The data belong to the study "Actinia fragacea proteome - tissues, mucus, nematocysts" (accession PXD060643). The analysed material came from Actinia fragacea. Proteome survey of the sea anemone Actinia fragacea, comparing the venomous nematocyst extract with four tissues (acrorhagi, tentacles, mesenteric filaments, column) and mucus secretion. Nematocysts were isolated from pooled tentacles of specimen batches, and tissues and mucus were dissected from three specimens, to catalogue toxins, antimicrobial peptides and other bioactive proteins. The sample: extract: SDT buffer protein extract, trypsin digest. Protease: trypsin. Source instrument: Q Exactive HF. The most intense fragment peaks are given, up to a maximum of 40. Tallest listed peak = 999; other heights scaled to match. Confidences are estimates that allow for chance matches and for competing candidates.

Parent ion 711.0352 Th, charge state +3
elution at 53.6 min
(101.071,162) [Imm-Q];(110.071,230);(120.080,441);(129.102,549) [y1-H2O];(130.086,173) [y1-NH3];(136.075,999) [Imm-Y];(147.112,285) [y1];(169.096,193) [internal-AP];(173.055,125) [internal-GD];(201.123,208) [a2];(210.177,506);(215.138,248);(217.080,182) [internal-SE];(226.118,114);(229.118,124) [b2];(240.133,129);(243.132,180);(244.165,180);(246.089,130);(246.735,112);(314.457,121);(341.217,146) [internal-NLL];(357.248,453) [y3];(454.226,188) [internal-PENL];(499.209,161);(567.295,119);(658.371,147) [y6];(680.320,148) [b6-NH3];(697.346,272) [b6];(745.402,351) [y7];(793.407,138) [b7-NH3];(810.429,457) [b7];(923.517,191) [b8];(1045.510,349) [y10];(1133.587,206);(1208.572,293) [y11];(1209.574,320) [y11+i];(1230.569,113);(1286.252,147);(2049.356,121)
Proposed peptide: DLKPENLLYGDQSETAPLK
Assignment confidence: 99%
Modifications: none; Molecular formula: C94H151N23O33; Mass error: -0.3 ppm; Explained intensity: 66%; Bond coverage: 9 of 18; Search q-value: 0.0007; From protein: Calcium/calmodulin-dependent protein kinase type IV (LOC116306039, A0A6P8IWZ9)